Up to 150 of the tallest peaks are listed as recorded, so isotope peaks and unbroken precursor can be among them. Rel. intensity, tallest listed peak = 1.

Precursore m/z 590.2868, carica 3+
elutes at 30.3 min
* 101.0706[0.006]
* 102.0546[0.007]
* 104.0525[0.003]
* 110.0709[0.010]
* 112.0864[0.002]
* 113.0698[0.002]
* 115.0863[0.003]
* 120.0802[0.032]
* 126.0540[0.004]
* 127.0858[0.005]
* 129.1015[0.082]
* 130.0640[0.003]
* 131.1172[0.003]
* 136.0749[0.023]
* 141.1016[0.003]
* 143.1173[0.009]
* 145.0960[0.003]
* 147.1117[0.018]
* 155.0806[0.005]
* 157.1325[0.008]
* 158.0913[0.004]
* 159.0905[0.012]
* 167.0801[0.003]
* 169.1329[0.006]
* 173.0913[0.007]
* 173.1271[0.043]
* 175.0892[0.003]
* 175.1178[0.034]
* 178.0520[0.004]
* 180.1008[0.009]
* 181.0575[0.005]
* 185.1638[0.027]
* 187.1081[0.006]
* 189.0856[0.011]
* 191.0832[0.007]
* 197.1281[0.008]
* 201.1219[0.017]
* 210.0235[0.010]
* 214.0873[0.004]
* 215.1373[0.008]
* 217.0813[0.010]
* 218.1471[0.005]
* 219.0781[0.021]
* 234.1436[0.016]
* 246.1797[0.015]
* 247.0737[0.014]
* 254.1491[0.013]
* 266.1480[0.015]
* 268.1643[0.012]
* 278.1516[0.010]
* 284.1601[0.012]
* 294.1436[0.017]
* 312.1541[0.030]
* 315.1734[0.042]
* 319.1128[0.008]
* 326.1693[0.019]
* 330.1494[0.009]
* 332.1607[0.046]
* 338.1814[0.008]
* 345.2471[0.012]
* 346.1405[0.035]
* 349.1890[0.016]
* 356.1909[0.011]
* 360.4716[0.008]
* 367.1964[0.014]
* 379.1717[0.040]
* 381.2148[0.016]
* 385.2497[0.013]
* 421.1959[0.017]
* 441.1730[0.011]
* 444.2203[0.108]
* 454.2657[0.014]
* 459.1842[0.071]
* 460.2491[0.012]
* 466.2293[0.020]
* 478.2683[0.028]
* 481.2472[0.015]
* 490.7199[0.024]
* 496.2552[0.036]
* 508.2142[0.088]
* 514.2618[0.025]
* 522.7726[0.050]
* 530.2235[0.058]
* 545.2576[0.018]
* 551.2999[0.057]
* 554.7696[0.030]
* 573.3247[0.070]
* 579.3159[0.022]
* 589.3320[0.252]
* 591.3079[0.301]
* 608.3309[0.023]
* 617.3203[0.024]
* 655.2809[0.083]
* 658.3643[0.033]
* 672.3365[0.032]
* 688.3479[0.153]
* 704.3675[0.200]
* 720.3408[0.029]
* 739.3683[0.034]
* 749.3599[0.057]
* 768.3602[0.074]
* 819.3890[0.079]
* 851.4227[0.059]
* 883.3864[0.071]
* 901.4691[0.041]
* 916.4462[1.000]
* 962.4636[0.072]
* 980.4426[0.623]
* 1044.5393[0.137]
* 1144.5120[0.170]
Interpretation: ESIM(+15.99)ALKPDLFEGM(+15.99)R
Assignment confidence: very strong
Could also be: nothing close
PTMs: oxidation on M4 and oxidation on M14
Elemental formula: C76H125N19O25S2
Calculated monoisotopic mass: 1767.8535 Da
Precursor mass error: -8.5 ppm
Explained intensity: 58%
Fragment assignments: 916.4462 -> y8-CH4SO, 980.4426 -> y8, 704.3675 -> y6-CH4SO, 688.3479 -> y12-CH4SO++, 1044.5393 -> y9-CH4SO, 508.2142 -> y4, 655.2809 -> y5, 819.3890 -> y7-CH4SO, 768.3602 -> y6, 883.3864 -> y7, 459.1842 -> b4-H2O, 530.2235 -> b5-H2O, 522.7726 -> y9-CH4SO++, 332.1607 -> IM(+15.99)A internal, 315.1734 -> y3-CH4SO, 379.1717 -> y3, 175.1178 -> y1, 120.0802 -> imm F, 554.7696 -> y9++, 312.1541 -> b3-H2O, 720.3408 -> y12++, 490.7199 -> y8++, 326.1693 -> PDL internal, 189.0856 -> a2, 217.0813 -> b2, 102.0546 -> a1, 158.0913 -> y1-NH3, 104.0525 -> imm M, 112.0864 -> imm R-NH3

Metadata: Species: Polytomella sp. SAG 198.80. Recorded for this sample: strain: SAG 198.80; material: cells; medium: HAP medium with acetate (1 gC/L); time: exponential growth phase. enzyme=trypsin. Run on Q Exactive HF.